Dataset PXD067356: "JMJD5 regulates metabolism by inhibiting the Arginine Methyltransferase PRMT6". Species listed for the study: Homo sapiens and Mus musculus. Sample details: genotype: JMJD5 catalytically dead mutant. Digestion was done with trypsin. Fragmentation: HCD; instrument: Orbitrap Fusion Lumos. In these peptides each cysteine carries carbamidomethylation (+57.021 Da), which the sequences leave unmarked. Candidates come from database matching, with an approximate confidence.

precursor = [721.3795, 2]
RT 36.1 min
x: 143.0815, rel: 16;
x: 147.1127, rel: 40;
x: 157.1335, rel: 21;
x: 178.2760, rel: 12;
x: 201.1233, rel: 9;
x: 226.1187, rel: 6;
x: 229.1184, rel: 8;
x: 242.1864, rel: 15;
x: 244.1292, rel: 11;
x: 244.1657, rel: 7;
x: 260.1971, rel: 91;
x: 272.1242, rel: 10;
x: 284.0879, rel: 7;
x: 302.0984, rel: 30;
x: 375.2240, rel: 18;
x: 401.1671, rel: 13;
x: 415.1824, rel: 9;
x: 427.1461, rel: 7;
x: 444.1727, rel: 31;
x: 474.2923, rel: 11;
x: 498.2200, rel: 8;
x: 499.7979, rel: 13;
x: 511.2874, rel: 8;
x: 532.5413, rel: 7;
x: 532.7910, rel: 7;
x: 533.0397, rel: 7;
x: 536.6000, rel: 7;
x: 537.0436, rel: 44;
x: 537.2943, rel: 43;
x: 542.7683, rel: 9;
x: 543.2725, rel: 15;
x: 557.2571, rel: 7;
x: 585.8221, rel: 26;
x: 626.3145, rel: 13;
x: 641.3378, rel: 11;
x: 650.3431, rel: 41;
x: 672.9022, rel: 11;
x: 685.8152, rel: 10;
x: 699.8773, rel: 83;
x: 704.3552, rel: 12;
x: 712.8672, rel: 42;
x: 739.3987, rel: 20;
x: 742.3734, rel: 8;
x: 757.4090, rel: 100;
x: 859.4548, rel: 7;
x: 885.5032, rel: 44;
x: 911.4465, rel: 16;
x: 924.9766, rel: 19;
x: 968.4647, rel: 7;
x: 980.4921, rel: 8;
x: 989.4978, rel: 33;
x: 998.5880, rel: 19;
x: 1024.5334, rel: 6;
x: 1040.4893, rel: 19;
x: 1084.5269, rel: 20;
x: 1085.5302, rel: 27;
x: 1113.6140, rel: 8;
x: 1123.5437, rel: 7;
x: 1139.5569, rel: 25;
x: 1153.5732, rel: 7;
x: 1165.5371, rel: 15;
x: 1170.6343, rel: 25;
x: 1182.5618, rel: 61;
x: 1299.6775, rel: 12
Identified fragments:
ion	m/z
y(7)	757.41
y(2)	260.20
b(11)	1182.56
y(8)	885.50
parent-NH3++	712.87
y(12)++	650.34
y(1)	147.11
b(4)	444.17
int(EGD)	302.10
y(11)++	585.82
y(11)	1170.63
y(7)-H2O	739.40
y(9)	998.59
y(3)	375.22
b(1)	143.08
b(11)-NH3	1165.54
y(2)-H2O	242.19
y(9)++	499.80
y(12)	1299.68
y(12)-H2O++	641.34
a(2)	244.13
y(4)	474.29
b(2)	272.12
int(DL-CO)	201.12
int(EGDL)	415.18
b(7)	742.37
int(DL)	229.12
y(10)	1113.61
b(5)	557.26
b(9)	968.46
int(EGD-H2O)	284.09
Suggested sequence: [+43.0058]-VEGDLKGPEVDIK
Conf.: 0.30
Next best: [+43.0058]-VEGDLKGPEVDLK (prob. 0.30); [+43.0058]-VEGDIKGPEVDIK (prob. 0.30)
The sequence fits with Ile and with Leu.